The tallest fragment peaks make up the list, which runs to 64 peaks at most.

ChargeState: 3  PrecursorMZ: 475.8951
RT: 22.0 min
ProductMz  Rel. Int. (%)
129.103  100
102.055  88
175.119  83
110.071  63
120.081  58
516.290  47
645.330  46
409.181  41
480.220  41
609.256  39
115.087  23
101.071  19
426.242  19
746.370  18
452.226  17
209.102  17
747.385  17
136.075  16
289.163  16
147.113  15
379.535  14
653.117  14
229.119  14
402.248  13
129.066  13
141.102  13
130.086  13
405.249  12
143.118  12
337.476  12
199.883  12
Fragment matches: 102.055 Imm-E | 110.071 Imm-H | 175.119 y1 | 209.102 b2 | 289.163 y2 | 402.248 y3 | 409.181 b4 | 452.226 a5 | 480.220 b5 | 516.290 y4 | 609.256 b6 | 645.330 y5 | 746.370 y6
First choice: HAEAAEATENLNR, probability 0.99
Molecular formula: C57H92N20O23
Monoisotopic mass: 1424.6644 Da
Mass error: -0.7 ppm
Share of listed intensity explained: 57%
Bond coverage: 10 of 12
Residues whose order the peaks leave open: H1-A2, E3-A4

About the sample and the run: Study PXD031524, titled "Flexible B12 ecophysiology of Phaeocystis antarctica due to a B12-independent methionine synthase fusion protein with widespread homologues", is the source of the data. Biological source: Phaeocystis antarctica. Proteolytic enzyme: trypsin. Instrument | Q Exactive.